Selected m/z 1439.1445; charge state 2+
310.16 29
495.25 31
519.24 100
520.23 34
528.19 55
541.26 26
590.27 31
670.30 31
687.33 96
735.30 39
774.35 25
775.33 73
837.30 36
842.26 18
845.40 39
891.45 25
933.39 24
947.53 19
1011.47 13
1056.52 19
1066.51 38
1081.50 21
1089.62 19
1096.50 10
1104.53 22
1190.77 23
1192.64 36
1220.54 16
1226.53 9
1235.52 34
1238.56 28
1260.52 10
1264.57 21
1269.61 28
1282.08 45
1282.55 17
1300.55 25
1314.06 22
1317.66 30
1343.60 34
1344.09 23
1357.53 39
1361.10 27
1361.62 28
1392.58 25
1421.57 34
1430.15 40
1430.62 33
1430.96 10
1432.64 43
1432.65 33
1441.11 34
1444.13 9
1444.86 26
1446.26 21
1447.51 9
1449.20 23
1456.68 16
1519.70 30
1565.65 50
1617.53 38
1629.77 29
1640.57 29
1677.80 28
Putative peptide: GVGTPEPTNSAEEPEHAANGSASPAPTQSS - high
Modifications: none; Molecular formula: C117H181N35O50; Intensity explained: 21%; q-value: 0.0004; Precursor neutral mass: 2876.274 Da; Stretches of unproven order: G1-V2, G3-E6, P7-A11, E12-S21, A22-S23, P26-S30
Fragment annotation:
| m/z | ion |
|---|---|
| 519.24 | y5 |
| 590.27 | y6 |
| 687.33 | y7 |
| 845.40 | y9 |
| 1361.10 | y28 2+ |
| 541.26 | b6 |
| 1011.47 | b11 |
| 670.30 | y7-NH3 |
| 1430.62 | parent-NH3 2+ |

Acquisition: The sample was obtained from Mus musculus. Sample details: material: spleen macrophages; health: beta-thalassemia; genotype: Hbbth3/+ (heterozygous beta1/beta2 globin deletion). Protease for the digest: trypsin. The spectra were recorded on timsTOF Pro 2.